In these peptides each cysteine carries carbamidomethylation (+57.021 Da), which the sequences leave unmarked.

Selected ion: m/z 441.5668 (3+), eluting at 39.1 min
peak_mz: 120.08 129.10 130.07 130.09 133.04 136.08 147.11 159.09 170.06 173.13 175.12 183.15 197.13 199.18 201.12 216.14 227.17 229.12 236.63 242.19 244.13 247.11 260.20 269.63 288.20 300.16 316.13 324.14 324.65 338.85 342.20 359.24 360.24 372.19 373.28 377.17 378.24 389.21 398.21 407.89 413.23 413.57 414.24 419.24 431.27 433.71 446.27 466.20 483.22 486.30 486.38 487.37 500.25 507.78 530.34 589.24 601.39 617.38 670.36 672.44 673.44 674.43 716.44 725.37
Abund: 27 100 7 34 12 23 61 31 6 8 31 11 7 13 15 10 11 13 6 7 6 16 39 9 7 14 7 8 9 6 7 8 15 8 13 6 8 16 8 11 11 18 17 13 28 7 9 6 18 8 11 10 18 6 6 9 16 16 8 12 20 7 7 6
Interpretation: QYWEVSVAGKR, near certain
Elemental formula: C60H91N17O17
Monoisotopic mass: 1321.6779 Da
Share of listed intensity explained: 21%
Bond coverage: 6 of 10
Protein's organism: Dicentrarchus labrax
Residues whose order the peaks leave open: Q1-E4, G9-K10
Assigned peaks:
- Y immonium, 136.08
- W immonium, 159.09
- y1, 175.12
- y4²⁺, 216.14
- y3, 360.24
- y4-NH3, 414.24
- y4, 431.27
- y9-NH3²⁺, 507.78
- y5, 530.34
- b4-H2O, 589.24
- y6, 617.38
- y7, 716.44
Probable second peptide in the scan: KDQQM(+15.99)ADLILK, 3+, precursor 440.24. Ions: y1 147.11, b2 244.13, y2 260.20, b3 372.19, y3 373.28, b4 500.25, y5 601.39

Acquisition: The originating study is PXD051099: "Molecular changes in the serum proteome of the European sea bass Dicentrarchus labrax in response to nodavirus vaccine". The sample originates from Dicentrarchus labrax. Recorded for this sample: material: blood serum. Proteins were proteolysed with trypsin. These spectra were measured on Orbitrap Exploris 480.